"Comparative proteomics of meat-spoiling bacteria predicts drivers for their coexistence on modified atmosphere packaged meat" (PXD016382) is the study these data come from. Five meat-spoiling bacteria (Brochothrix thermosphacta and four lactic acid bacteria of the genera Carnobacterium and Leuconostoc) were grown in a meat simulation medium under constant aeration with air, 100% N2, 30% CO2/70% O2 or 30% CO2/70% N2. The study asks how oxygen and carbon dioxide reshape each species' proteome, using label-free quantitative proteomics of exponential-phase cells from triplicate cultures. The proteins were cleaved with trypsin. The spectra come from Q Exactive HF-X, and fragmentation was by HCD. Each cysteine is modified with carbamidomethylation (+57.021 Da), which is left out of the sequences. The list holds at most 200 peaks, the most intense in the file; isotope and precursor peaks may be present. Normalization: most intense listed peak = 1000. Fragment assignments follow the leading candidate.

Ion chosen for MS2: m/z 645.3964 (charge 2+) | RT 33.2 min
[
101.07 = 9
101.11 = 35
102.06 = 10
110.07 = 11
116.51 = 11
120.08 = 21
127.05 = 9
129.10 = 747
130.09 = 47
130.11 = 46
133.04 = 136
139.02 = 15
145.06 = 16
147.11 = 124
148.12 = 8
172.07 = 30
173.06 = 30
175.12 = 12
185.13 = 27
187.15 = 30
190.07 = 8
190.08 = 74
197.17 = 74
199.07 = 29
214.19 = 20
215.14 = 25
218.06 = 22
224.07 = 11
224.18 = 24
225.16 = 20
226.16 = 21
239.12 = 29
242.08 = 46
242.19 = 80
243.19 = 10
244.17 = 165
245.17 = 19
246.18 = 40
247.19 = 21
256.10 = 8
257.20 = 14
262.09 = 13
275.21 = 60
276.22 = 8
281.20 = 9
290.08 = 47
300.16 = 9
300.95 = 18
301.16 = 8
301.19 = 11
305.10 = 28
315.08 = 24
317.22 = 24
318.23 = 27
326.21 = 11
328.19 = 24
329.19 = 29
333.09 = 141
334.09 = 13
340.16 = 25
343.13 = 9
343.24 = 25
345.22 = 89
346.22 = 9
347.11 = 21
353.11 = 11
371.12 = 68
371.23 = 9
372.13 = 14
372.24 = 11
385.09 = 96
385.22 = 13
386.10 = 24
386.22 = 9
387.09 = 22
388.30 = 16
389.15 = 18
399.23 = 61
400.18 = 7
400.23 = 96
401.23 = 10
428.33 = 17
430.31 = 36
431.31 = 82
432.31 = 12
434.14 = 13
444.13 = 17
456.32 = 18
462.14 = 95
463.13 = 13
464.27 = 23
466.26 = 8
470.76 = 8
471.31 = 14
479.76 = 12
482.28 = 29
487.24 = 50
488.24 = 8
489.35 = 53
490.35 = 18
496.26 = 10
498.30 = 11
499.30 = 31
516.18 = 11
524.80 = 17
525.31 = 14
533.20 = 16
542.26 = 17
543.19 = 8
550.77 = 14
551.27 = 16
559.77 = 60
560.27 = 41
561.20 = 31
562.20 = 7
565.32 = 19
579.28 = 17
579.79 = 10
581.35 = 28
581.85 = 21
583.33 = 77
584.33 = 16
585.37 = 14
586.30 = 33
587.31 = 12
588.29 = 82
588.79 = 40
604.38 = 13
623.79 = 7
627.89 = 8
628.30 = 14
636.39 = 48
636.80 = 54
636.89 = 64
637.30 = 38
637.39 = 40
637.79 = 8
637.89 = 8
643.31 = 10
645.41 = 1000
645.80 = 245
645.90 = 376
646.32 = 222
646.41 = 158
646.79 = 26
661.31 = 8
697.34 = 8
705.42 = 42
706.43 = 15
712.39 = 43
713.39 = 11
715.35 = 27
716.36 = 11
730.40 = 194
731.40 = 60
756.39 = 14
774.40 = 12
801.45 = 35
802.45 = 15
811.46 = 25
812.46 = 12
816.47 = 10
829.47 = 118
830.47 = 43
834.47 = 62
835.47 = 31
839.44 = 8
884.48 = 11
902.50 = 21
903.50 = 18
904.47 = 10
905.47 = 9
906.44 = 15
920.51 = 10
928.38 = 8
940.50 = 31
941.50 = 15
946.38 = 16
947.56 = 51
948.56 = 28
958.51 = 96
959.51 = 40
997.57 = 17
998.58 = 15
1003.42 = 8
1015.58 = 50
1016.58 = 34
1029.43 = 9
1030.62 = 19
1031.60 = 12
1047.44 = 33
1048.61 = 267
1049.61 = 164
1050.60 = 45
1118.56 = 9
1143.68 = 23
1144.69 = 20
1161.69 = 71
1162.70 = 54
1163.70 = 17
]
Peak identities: y_1+ 147.11 | y_2+ 275.21 | y_3+ 388.30 | y_4+ 489.35 | y_5+ 604.38 | y_6+ 705.42 | y_7+ 834.47 | y_8+ 947.56 | y_9+ 1048.61 | y_9++ 524.80 | y_10+ 1161.69 | y_10++ 581.35 | b_2+ 242.19 | b_3+ 343.24 | b_4+ 456.32 | b_5+ 585.37 | b_7+ 801.45 | b_9+ 1015.58 | b_10+ 1143.68 | y_1-H2O+ 129.10 | y_1-NH3+ 130.09 | y_2-H2O+ 257.20 | y_7-H2O+ 816.47 | b_2-H2O+ 224.18 | b_2-NH3+ 225.16 | b_3-NH3+ 326.21 | b_8-H2O+ 884.48 | b_9-H2O+ 997.57 | a_1+ 101.11 | a_2+ 214.19 | a_4+ 428.33 | precursor-H2O++ 636.39 | E immonium 102.06 | y_1-H2O+ iso1 130.11 | y_1+ iso1 148.12 | b_2+ iso1 243.19 | y_2+ iso1 276.22 | y_4+ iso1 490.35 | y_9++ iso1 525.31 | y_10++ iso1 581.85 | precursor-H2O++ iso1 636.89 | precursor-H2O++ iso2 637.39 | precursor-H2O++ iso3 637.89 | y_6+ iso1 706.43 | b_7+ iso1 802.45 | y_7+ iso1 835.47 | y_8+ iso1 948.56 | b_9-H2O+ iso1 998.58 | b_9+ iso1 1016.58 | y_9+ iso1 1049.61 | y_9+ iso2 1050.60 | y_10+ iso1 1162.70 | y_10+ iso2 1163.70
Shortlist: {"KITLETDTLKK": "99%"}
Elemental formula: C57H104N14O19; Monoisotopic mass: 1288.7602 Da; Mass error: +14.0 ppm; Bonds covered: 10 of 10; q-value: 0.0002; Source protein: DivIVA domain-containing protein (RAK27_15950, A0AAW9JTH2); Position in protein: 113-123; Neutral mass: 1288.778 Da; Residues whose order the peaks leave open: none
Further peaks fit a co-eluting peptide: DGCEVFTHTPK [z=2] - b_2+ 173.06 | y_2+ 244.17 | b_3+ 333.09 | y_3+ 345.22 | b_4+ 462.14 | y_4+ 482.28 | y_5+ 583.33 | y_6+ 730.40 | y_7+ 829.47 | b_8+ 946.38 | y_8+ 958.51 | b_9+ 1047.44